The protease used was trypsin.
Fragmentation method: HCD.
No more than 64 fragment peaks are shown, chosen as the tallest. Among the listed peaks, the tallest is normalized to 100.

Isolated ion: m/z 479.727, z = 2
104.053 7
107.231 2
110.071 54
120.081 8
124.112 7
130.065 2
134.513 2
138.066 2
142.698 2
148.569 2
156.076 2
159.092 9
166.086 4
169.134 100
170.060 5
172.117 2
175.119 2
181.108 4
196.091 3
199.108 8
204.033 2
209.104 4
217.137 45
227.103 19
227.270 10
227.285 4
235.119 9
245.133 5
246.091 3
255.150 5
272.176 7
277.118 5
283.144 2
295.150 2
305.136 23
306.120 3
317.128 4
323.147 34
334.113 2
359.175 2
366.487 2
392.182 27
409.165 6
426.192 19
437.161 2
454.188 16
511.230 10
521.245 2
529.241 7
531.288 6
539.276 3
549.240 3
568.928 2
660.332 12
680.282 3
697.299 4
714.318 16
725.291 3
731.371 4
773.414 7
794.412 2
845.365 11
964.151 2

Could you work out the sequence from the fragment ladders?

The neutral mass of the precursor (m/z 479.727, 2+) is 957.439 Da.

For the y series, read from the C-terminus and start from water plus a proton (19.018):
y1 166.086: +147.068 = F
y3 392.182: +226.096 = a gap consistent with E + P
y4 529.241: +137.059 = H
y6 714.318: +185.077 = a gap consistent with A + N, or G + Q
y7 845.365: +131.047 = M
Remainder from the last y ion to MH+: 113.08 = L/I

b-ion series, N-terminus onward, starting at 1.007 (a proton):
b2 245.133: +244.126 = a gap consistent with F + P, or L/I + M
b3 359.175: +114.042 = N

The complement of y 529.241 lies 71.04 from b 359.175: A

Sequence with mass gaps: LMNAH<226.096>F. I and L are not distinguished.

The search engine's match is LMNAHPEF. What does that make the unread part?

226.096: PE, 226.095 by calculation
Calculated mass 957.438 Da; observed 957.439 Da.

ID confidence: near certain
Matched peaks:
* 166.086 = y1+
* 392.182 = y3+
* 529.241 = y4+
* 714.318 = y6+
* 845.365 = y7+
* 245.133 = b2+
* 359.175 = b3+
* 277.118 = y2-H2O+
* 511.230 = y4-H2O+
* 697.299 = y6-NH3+
* 217.137 = a2+
* 317.128 = internal-MNA
* 323.147 = internal-NAH
* 454.188 = internal-MNAH
* 104.053 = immonium M
* 110.071 = immonium H
* 120.081 = immonium F